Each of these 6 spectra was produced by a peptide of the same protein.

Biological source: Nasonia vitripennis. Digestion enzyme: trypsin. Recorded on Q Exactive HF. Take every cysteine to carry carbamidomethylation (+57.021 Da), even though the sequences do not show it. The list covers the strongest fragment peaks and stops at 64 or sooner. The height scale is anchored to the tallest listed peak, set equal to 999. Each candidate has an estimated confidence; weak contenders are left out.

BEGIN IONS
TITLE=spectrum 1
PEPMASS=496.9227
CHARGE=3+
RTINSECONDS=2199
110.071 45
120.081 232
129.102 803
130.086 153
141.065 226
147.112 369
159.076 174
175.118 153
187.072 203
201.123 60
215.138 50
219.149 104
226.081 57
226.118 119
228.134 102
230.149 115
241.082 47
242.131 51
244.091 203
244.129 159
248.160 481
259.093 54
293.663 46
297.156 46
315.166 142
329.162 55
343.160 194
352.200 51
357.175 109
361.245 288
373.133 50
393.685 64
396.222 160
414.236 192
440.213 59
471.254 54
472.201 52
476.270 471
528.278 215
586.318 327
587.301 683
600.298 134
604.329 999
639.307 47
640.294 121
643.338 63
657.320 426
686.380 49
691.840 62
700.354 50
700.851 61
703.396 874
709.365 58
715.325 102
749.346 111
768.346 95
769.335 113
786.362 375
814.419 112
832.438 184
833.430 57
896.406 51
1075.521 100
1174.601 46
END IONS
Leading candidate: ADKVNEEVQDLTK
Posterior probability: 99%
Labelled peaks: 129.102: y1-H2O | 130.086: y1-NH3 | 147.112: y1 | 159.076: a2 | 187.072: b2 | 215.138: internal LT | 226.081: internal NE-H2O | 228.134: internal VQ | 230.149: y2-H2O | 241.082: internal EE-H2O | 244.091: internal NE | 244.129: internal DK | 248.160: y2 | 259.093: internal EE | 293.663: y5-H2O 2+ | 297.156: b3-H2O | 315.166: b3 | 329.162: b6 2+ | 343.160: internal VNE | 352.200: y6 2+ | 357.175: internal EVQ | 361.245: y3 | 373.133: internal NEE | 393.685: b7 2+ | 396.222: b4-H2O | 414.236: b4 | 471.254: internal KVNE | 472.201: internal VNEE | 476.270: y4 | 528.278: b5 | 586.318: y5-H2O | 587.301: y5-NH3 | 604.329: y5 | 639.307: b6-H2O | 640.294: b6-NH3 | 643.338: y11-NH3 2+ | 657.320: b6 | 686.380: y6-NH3 | 700.354: y12-H2O 2+ | 700.851: y12-NH3 2+ | 703.396: y6 | 709.365: y12 2+ | 768.346: b7-H2O | 769.335: b7-NH3 | 786.362: b7 | 814.419: y7-H2O | 832.438: y7 | 1075.521: y9 | 1174.601: y10

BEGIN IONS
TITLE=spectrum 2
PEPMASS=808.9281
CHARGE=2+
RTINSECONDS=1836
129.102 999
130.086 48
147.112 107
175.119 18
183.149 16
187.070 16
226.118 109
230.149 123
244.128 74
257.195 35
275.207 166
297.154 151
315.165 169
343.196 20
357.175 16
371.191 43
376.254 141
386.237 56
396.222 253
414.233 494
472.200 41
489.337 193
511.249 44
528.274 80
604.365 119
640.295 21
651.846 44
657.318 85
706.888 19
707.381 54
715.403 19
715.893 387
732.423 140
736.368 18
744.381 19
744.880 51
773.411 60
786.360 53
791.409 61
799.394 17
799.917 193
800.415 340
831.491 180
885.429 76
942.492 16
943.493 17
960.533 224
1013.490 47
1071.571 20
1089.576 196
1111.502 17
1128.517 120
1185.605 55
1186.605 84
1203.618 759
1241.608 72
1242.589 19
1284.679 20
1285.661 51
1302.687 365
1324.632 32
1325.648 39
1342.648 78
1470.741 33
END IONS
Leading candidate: ADKVNEEVQDLTKK
Posterior probability: 99%
Labelled peaks: 129.102: y1-H2O | 130.086: y1-NH3 | 147.112: y1 | 187.070: b2 | 230.149: internal TK | 244.128: internal DK | 257.195: y2-H2O | 275.207: y2 | 297.154: b3-H2O | 315.165: b3 | 343.196: internal DKV | 357.175: internal EVQ | 376.254: y3 | 386.237: a4 | 396.222: b4-H2O | 414.233: b4 | 472.200: internal VNEE | 489.337: y4 | 511.249: b5-NH3 | 528.274: b5 | 604.365: y5 | 640.295: b6-NH3 | 651.846: y11 2+ | 657.318: b6 | 706.888: y12-H2O 2+ | 707.381: y12-NH3 2+ | 715.403: y6-NH3 | 715.893: y12 2+ | 732.423: y6 | 773.411: y13 2+ | 786.360: b7 | 799.917: precursor-H2O 2+ | 800.415: precursor-NH3 2+ | 831.491: y7 | 885.429: b8 | 960.533: y8 | 1013.490: b9 | 1071.571: y9-H2O | 1089.576: y9 | 1128.517: b10 | 1185.605: y10-H2O | 1203.618: y10 | 1241.608: b11 | 1284.679: y11-H2O | 1285.661: y11-NH3 | 1302.687: y11 | 1324.632: b12-H2O | 1342.648: b12 | 1470.741: b13

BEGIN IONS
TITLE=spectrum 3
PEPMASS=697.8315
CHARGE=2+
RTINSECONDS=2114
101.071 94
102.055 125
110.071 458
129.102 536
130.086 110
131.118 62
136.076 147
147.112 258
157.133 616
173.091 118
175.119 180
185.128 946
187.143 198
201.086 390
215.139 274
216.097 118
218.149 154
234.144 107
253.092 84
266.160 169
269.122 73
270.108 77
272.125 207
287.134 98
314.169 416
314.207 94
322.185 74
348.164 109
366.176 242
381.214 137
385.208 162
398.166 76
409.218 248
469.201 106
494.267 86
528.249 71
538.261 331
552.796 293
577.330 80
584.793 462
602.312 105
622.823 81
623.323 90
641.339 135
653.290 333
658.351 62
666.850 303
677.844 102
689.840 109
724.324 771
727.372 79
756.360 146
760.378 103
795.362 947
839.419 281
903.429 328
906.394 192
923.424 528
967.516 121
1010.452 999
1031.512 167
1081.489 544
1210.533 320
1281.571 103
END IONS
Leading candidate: LAEASQAADESFR
Posterior probability: 99%
Labelled peaks: 101.071: Q immonium | 102.055: E immonium | 157.133: a2 | 173.091: internal AE-CO | 175.119: y1 | 185.128: b2 | 201.086: internal AE | 216.097: internal SQ | 269.122: internal ASQ-H2O | 272.125: internal AEA | 287.134: internal ASQ | 314.169: b3 | 322.185: y2 | 385.208: b4 | 409.218: y3 | 538.261: y4 | 653.290: y5 | 724.324: y6 | 795.362: y7 | 906.394: y8-NH3 | 923.424: y8 | 1010.452: y9 | 1081.489: y10 | 1210.533: y11 | 1281.571: y12

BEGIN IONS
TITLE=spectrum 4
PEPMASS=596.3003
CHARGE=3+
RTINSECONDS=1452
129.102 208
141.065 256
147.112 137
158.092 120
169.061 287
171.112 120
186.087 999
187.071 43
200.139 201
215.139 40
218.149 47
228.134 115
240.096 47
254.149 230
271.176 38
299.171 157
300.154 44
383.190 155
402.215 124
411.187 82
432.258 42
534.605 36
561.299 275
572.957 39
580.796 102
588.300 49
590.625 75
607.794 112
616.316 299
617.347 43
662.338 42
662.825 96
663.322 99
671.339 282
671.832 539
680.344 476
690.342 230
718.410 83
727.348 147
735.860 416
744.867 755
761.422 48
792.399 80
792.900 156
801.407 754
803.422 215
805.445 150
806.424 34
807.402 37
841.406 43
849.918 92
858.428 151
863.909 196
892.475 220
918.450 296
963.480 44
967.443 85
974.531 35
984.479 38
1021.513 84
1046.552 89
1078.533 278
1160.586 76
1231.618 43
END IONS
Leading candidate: ANLEQANKDLEEREK
Posterior probability: 99%
Labelled peaks: 129.102: y1-H2O | 147.112: y1 | 158.092: a2 | 169.061: b2-NH3 | 186.087: b2 | 200.139: internal NL-CO | 228.134: internal NL | 271.176: a3 | 299.171: b3 | 402.215: y6 2+ | 411.187: b4-NH3 | 432.258: y3 | 534.605: y13 3+ | 561.299: y4 | 580.796: y9 2+ | 590.625: precursor-NH3 3+ | 616.316: y10 2+ | 671.339: y11-H2O 2+ | 671.832: y11-NH3 2+ | 680.344: y11 2+ | 690.342: y5 | 735.860: y12-H2O 2+ | 744.867: y12 2+ | 792.399: y13-H2O 2+ | 792.900: y13-NH3 2+ | 801.407: y13 2+ | 803.422: y6 | 849.918: y14-NH3 2+ | 858.428: y14 2+ | 918.450: y7 | 967.443: b9-NH3 | 984.479: b9 | 1046.552: y8 | 1160.586: y9 | 1231.618: y10

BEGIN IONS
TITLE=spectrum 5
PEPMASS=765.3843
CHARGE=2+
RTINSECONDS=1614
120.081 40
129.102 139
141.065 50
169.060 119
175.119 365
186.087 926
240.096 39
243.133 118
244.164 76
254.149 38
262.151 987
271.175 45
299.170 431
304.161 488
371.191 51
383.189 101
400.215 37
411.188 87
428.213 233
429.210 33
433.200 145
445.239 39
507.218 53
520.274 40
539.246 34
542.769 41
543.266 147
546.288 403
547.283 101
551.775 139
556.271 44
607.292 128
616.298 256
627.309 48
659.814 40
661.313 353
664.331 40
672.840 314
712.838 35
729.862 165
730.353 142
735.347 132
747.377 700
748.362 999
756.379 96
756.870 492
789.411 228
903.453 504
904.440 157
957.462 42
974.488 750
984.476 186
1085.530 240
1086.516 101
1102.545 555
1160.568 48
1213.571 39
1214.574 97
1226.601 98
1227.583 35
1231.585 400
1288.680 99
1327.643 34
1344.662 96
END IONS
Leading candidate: ANLEQANKDLEER
Posterior probability: 99%
Labelled peaks: 169.060: b2-NH3 | 175.119: y1 | 186.087: b2 | 243.133: internal LE | 271.175: a3 | 299.170: b3 | 304.161: y2 | 371.191: internal LEQ | 400.215: a4 | 411.188: b4-NH3 | 428.213: b4 | 429.210: internal ANKD | 433.200: y3 | 539.246: b5-NH3 | 542.769: y9-H2O 2+ | 543.266: y9-NH3 2+ | 546.288: y4 | 551.775: y9 2+ | 556.271: b5 | 607.292: y10-H2O 2+ | 616.298: y10 2+ | 627.309: b6 | 661.313: y5 | 664.331: y11-NH3 2+ | 672.840: y11 2+ | 729.862: y12 2+ | 756.379: precursor-H2O 2+ | 756.870: precursor-NH3 2+ | 789.411: y6 | 903.453: y7 | 957.462: y8-NH3 | 974.488: y8 | 984.476: b9 | 1085.530: y9-NH3 | 1102.545: y9 | 1213.571: y10-H2O | 1226.601: b11 | 1231.585: y10 | 1327.643: y11-NH3 | 1344.662: y11

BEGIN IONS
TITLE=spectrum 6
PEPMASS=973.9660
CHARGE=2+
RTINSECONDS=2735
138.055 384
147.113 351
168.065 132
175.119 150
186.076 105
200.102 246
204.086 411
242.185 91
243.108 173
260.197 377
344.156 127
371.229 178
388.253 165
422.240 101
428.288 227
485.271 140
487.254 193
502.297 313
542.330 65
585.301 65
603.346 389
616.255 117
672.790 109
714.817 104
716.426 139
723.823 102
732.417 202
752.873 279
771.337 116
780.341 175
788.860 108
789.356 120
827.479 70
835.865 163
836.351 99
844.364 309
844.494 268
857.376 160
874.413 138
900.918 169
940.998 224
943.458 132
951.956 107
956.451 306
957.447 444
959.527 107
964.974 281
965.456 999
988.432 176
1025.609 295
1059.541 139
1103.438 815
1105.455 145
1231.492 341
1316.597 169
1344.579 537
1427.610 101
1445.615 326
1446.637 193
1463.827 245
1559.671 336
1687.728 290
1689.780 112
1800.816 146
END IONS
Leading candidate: AQQDEERMDQLTNQLK
Posterior probability: 99%
Labelled peaks: 147.113: y1 | 200.102: b2 | 242.185: y2-H2O | 243.108: internal NQ | 260.197: y2 | 344.156: internal TNQ | 371.229: y3-NH3 | 388.253: y3 | 485.271: y4-NH3 | 502.297: y4 | 603.346: y5 | 616.255: b10 2+ | 672.790: b11 2+ | 716.426: y6 | 752.873: y12 2+ | 771.337: b13-H2O 2+ | 780.341: b13 2+ | 835.865: b14-NH3 2+ | 844.364: b14 2+ | 844.494: y7 | 857.376: b7 | 874.413: y14 2+ | 900.918: b15 2+ | 959.527: y8 | 965.456: precursor-NH3 2+ | 1103.438: b9 | 1231.492: b10 | 1344.579: b11 | 1427.610: b12-H2O | 1445.615: b12 | 1559.671: b13 | 1687.728: b14 | 1800.816: b15

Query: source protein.
Tropomyosin-1 (100113505, A0A7M7TD49).

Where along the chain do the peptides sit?
ADKVNEEVQDLTK (36-48), ADKVNEEVQDLTKK (36-49), ANLEQANKDLEER (62-74), ANLEQANKDLEEREK (62-76), LAEASQAADESFR (113-125), AQQDEERMDQLTNQLK (134-149).

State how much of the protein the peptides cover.
Covered residues: 58/284 (20%).